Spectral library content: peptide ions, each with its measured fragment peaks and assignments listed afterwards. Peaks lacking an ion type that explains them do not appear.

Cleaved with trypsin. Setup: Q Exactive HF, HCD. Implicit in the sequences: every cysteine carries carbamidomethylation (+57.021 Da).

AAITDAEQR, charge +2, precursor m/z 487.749
m/z 74.061 rel 37 annotation imm(T)
m/z 84.045 rel 55 annotation imm(E-H2O)
m/z 86.097 rel 1000 annotation imm(L/I)
m/z 101.072 rel 22 annotation imm(Q)
m/z 102.056 rel 59 annotation imm(E)
m/z 112.087 rel 41 annotation imm(R-NH3)
m/z 115.087 rel 176 annotation a2
m/z 143.082 rel 115 annotation b2
m/z 157.134 rel 66 annotation AI-CO internal
m/z 158.094 rel 51 annotation y1-NH3
m/z 173.092 rel 31 annotation AE-CO internal
m/z 175.120 rel 175 annotation y1
m/z 185.128 rel 22 annotation AI internal
m/z 187.072 rel 19 annotation DA internal
m/z 187.145 rel 51 annotation IT-CO internal
m/z 197.129 rel 24 annotation IT-H2O internal
m/z 201.088 rel 28 annotation AE internal
m/z 215.140 rel 57 annotation IT internal
m/z 217.081 rel 19 annotation TD internal
m/z 256.166 rel 19 annotation b3
m/z 286.151 rel 44 annotation y2-NH3
m/z 288.120 rel 23 annotation TDA internal
m/z 303.177 rel 144 annotation y2
m/z 432.222 rel 32 annotation y3
m/z 503.258 rel 234 annotation y4
m/z 618.287 rel 144 annotation y5
m/z 719.334 rel 294 annotation y6
m/z 832.425 rel 51 annotation y7
Estimated confidence: 99%